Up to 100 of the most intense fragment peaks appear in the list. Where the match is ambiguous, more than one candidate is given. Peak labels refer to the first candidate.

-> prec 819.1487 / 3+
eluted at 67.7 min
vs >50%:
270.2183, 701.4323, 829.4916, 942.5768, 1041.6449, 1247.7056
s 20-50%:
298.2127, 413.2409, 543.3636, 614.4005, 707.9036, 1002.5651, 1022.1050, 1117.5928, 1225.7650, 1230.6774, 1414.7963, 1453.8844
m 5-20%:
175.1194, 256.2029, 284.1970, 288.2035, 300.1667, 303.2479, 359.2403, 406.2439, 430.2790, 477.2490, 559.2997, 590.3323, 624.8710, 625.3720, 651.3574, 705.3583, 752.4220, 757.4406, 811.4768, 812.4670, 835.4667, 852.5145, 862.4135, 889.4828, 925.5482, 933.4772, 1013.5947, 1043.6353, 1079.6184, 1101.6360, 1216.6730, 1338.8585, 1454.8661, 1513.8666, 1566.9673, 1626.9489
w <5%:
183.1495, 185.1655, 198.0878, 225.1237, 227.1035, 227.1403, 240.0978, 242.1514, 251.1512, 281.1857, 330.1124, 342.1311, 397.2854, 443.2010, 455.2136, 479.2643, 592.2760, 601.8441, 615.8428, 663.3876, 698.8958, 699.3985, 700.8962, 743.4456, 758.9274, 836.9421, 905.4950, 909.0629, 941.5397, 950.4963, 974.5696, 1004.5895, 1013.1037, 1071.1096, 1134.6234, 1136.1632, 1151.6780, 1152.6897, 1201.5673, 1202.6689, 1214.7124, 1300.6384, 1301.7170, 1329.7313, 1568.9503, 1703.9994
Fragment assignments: 942.5768 y9; 829.4916 y8; 701.4323 y7; 270.2183 a2; 1041.6449 y10; 413.2409 b3; 1117.5928 b9; 707.9036 b11 2+; 1230.6774 b10; 1022.1050 y18 2+; 614.4005 y6; 298.2127 b2; 1002.5651 b8; 543.3636 y5; 1414.7963 b11; 1225.7650 y11; 1453.8844 y13; 705.3583 internal PELHLD; 430.2790 y4; 1079.6184 y19 2+; 559.2997 b9 2+; 175.1194 y1; 1513.8666 b12; 812.4670 y8-NH3; 359.2403 y3; 757.4406 b12 2+; 1566.9673 y14; 1338.8585 y12; 852.5145 y15 2+; 284.1970 internal K(+56.03)V; 889.4828 b7; 256.2029 internal K(+56.03)V-CO; 406.2439 y8-H2O 2+; 811.4768 y8-H2O; 590.3323 internal PELHL; 1626.9489 b13; 477.2490 internal PELH; 288.2035 y2; 752.4220 b6; 925.5482 y9-NH3; 1013.5947 b17 2+; 242.1514 internal LQ; 479.2643 internal LHLD; 1071.1096 y19-NH3 2+; 227.1035 internal PE; 1136.1632 y20 2+; 281.1857 b2-NH3; 251.1512 internal LH; 397.2854 internal IK(+56.03)V; 615.8428 b10 2+; 909.0629 y16 2+; 1004.5895 b17-H2O 2+; 342.1311 internal DPE; 455.2136 internal LDPE; 699.3985 b11-H2O 2+ isotope; 1013.1037 y18-H2O 2+; 974.5696 a8; 698.8958 b11-H2O 2+
Peptide call: K(+56.03)LDPELHLDIK(+56.03)VLQSALAAIR
Assignment confidence: 85%
Also possible: other (confidence 15%)
Chemical formula: C112H191N29O32; Calculated monoisotopic mass: 2454.4210 Da; Mass error: +1.3 ppm; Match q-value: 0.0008; Protein match: Interleukin enhancer-binding factor 2 (ILF2, Q12905); Order not shown by the fragments: P4-E5

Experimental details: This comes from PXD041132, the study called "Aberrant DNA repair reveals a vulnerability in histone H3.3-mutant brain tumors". Sampled organism(s): Homo sapiens. Experimental condition: strain: U2OS; material: cells (histone gel bands from total extract). Protease for the digest: trypsin. Instrument and fragmentation method: Q Exactive HF, HCD.